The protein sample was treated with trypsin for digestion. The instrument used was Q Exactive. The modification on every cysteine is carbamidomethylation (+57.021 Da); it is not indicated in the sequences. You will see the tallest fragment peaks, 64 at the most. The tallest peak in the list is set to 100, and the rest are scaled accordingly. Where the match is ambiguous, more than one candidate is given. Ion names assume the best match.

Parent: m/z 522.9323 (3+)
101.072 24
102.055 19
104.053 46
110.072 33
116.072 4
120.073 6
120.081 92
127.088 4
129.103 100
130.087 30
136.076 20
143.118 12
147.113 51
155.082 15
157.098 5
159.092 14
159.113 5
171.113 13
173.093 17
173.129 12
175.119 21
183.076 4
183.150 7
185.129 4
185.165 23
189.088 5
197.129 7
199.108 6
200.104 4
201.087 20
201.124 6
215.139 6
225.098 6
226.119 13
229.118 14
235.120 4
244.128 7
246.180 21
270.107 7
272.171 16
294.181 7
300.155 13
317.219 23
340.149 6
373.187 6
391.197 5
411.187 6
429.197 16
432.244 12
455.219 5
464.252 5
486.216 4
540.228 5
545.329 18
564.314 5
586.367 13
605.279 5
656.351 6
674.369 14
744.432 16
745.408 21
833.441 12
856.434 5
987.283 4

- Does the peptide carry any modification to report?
  No.

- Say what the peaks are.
  imm Q = 101.07, imm E = 102.06, imm M = 104.05, imm F = 120.08, y(1)-H2O = 129.10, y(1)-NH3 = 130.09, y(1) = 147.11, y(3)++ = 159.11, y(2) = 246.18, internal-LDA = 300.16, y(3) = 317.22, internal-DKF = 391.20, internal-AELD = 429.20, y(4) = 432.24, y(5) = 545.33, b(5)-H2O = 605.28, y(6)-H2O = 656.35, y(6) = 674.37, y(7) = 745.41, y(8)-NH3 = 856.43

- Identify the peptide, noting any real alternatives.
  MDKFTAQAELDAVK
ID confidence: very strong, 99%

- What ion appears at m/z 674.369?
  The annotation at m/z 674.369 is y(6), which stands for the last 6 residues (ELDAVK), charge 1+.